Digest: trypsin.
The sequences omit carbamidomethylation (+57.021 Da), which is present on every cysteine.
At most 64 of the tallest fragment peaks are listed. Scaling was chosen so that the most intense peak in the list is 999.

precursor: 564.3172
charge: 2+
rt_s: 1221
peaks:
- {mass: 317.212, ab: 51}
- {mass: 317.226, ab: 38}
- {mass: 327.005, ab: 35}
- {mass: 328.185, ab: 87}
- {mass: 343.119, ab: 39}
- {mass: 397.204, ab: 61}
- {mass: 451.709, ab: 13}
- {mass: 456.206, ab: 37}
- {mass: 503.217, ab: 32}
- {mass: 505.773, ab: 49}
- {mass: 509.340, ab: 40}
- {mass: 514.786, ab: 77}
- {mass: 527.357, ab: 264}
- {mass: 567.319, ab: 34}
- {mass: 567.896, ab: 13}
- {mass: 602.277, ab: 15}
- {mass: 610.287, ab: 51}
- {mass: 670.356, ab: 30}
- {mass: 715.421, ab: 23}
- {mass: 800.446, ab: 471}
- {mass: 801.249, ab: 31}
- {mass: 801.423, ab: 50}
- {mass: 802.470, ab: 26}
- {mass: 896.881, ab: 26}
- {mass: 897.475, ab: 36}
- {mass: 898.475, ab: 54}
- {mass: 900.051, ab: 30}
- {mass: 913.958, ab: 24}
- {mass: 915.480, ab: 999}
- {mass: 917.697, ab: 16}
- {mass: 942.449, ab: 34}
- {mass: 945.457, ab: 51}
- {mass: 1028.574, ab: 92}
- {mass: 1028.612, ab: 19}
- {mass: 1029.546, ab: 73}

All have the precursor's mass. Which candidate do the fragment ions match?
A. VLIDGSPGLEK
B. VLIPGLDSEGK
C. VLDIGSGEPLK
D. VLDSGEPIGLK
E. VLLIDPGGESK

Select D (VLDSGEPIGLK).

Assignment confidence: 99%
Ions assigned:
y3 317.212
b3 328.185
b4-H2O 397.204
y10-H2O^2 505.773
y10^2 514.786
y5 527.357
y8 800.446
y9-H2O 897.475
y9 915.480
y10 1028.574